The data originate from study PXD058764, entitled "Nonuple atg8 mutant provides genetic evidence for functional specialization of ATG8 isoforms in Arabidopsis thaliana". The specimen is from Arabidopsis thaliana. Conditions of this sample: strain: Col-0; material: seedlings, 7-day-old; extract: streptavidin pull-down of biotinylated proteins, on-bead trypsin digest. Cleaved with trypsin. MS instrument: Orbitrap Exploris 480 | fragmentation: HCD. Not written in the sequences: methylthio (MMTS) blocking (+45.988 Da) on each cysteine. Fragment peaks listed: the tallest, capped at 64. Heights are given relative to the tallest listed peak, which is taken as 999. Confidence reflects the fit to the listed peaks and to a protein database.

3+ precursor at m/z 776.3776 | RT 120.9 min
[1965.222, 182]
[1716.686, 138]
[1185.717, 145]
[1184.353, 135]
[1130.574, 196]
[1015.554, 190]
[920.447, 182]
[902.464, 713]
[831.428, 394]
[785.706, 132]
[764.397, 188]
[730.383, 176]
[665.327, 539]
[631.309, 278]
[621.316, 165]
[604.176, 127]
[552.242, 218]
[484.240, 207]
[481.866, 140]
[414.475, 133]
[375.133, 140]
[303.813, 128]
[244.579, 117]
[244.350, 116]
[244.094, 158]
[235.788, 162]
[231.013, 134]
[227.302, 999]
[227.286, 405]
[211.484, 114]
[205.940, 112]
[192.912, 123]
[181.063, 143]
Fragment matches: 484.24 y4 | 631.31 y5 +F | 730.38 y6 +V | 831.43 y7 +T | 902.46 y8 +A | 1015.55 y9 +L | 1130.57 y10 +D | 552.24 b5 | 665.33 b6 +I | 764.40 b7 +V | 920.45 b9-H2O | 244.09 int. QD | 375.13 int. MQD
Proposed peptide: EVHDAIVSSMQDLATVFSSYK
Probability correct: 99%
Elemental formula: C102H159N25O35S
Monoisotopic mass: 2326.1151 Da
Intensity explained: 48%